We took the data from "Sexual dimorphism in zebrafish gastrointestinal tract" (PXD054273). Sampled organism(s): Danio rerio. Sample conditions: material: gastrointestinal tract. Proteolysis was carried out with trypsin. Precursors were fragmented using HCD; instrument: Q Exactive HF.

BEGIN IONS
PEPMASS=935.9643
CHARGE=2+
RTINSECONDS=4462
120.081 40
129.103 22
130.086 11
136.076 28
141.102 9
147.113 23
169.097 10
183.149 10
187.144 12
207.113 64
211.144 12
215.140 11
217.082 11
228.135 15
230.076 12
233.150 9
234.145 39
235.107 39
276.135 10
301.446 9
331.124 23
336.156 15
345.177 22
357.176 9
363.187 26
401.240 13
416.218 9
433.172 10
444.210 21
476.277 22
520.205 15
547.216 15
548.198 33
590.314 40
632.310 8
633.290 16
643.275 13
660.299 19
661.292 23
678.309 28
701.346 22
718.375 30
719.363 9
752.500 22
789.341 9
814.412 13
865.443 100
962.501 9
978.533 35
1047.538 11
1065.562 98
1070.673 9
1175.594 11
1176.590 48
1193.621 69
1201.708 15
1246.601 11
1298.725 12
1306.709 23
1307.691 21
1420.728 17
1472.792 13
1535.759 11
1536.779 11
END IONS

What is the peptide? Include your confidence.
#1 SFTDNLQSIFQNLESK - 99%

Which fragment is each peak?
147.113 = y1, 234.145 = y2, 363.187 = y3, 476.277 = y4, 590.314 = y5, 718.375 = y6, 865.443 = y7, 978.533 = y8, 1065.562 = y9, 1193.621 = y10, 1306.709 = y11, 1420.728 = y12, 1535.759 = y13, 235.107 = b2, 336.156 = b3, 678.309 = b6, 129.103 = y1-H2O, 130.086 = y1-NH3, 345.177 = y3-H2O, 701.346 = y6-NH3, 1047.538 = y9-H2O, 1175.594 = y10-H2O, 1176.590 = y10-NH3, 433.172 = b4-H2O, 547.216 = b5-H2O, 548.198 = b5-NH3, 660.299 = b6-H2O, 661.292 = b6-NH3, 789.341 = b7-NH3, 207.113 = a2, 217.082 = TD internal, 228.135 = NL internal, 230.076 = DN internal, 276.135 = FQ internal, 331.124 = TDN internal, 357.176 = NLE internal, 444.210 = TDNL internal, 120.081 = immonium F

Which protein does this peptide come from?
Uncharacterized protein isoform X1 (LOC100536629, A0AC58JCI0), residues 200 to 215 (not unique: other genes encoding it, 22).

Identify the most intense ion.
The ion y7 gives the peak at m/z 865.443; it corresponds to the last 7 residues (FQNLESK), charge 1+.